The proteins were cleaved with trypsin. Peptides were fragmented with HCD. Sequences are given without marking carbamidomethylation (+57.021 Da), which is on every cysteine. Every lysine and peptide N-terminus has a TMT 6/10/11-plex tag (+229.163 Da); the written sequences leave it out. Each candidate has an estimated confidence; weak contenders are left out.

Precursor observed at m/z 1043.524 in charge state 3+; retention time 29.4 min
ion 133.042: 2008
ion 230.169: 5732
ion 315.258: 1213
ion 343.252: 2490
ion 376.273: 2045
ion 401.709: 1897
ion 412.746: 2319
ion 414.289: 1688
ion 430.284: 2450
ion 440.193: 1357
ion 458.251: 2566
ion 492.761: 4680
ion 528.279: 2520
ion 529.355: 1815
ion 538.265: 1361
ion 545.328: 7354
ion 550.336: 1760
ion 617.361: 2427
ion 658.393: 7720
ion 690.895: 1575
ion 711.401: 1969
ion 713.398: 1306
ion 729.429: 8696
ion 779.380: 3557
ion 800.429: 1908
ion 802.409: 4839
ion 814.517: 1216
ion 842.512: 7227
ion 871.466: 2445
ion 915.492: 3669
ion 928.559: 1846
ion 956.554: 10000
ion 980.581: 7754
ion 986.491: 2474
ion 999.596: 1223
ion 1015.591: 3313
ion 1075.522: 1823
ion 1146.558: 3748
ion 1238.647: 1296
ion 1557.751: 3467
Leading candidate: IAMPCLCAIAGALPPDYVDASYSSK - 0.99
Calculated monoisotopic mass: 3127.5798 Da | Share of listed intensity explained: 41% | Bonds covered: 14 of 24 | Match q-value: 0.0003
Fragment ions: y1 at 376.273, y3 at 550.336, y4 at 713.398, y5 at 800.429, y6 at 871.466, y7 at 986.491, y12 at 1557.751, y12²⁺ at 779.380, b1 at 343.252, b2 at 414.289, b3 at 545.328, b5 at 802.409, b6 at 915.492, b7 at 1075.522, b8 at 1146.558, a1 at 315.258, immonium C(cam) at 133.042, tag ion at 230.169